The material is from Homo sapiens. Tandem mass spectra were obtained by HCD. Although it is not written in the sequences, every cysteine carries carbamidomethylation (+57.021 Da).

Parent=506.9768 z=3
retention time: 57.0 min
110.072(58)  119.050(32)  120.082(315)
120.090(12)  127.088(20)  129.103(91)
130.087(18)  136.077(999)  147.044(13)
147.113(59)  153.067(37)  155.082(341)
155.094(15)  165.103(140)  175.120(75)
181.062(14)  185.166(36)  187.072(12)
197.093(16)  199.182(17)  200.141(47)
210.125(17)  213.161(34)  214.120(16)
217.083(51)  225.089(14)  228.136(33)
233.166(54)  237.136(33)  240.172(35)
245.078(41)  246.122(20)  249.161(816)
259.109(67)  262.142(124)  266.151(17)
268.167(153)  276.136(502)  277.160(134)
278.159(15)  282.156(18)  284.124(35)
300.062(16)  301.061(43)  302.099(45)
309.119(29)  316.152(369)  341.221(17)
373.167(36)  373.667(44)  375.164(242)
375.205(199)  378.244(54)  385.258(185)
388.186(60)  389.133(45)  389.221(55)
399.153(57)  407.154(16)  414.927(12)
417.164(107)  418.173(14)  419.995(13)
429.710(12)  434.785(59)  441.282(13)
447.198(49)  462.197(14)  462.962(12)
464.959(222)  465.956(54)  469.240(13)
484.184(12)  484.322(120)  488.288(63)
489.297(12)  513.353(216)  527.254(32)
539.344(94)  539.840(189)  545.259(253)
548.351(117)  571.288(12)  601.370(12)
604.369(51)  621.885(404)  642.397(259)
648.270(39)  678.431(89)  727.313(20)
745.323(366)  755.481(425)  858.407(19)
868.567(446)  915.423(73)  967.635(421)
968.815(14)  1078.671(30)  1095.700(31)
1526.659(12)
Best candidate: YLFQVILEKPIR
How sure: 0.99
Calculated mass: 1517.8970 Da | Matched intensity: 60% | Bond coverage: 10 of 11 | From protein: Protein kinase C zeta type (PRKCZ, Q05513) | Location: 465-476
Peak assignments:
120.082 → Imm-F
136.077 → Imm-Y
175.120 → y1
185.166 → int(VI-CO)
200.141 → int(QV-CO)
213.161 → int(VI)
228.136 → int(QV)
249.161 → a2
276.136 → int(FQ)
341.221 → int(QVI)
375.205 → int(FQV)
378.244 → y6++
385.258 → y3
389.221 → int(LFQ)
414.927 → y10+++
434.785 → y7++
484.322 → y8++
488.288 → int(LFQV)
513.353 → y4
539.344 → y9-H2O++
539.840 → y9-NH3++
548.351 → y9++
621.885 → y10++
642.397 → y5
678.431 → y11++
755.481 → y6
868.567 → y7
967.635 → y8
1078.671 → y9-NH3
1095.700 → y9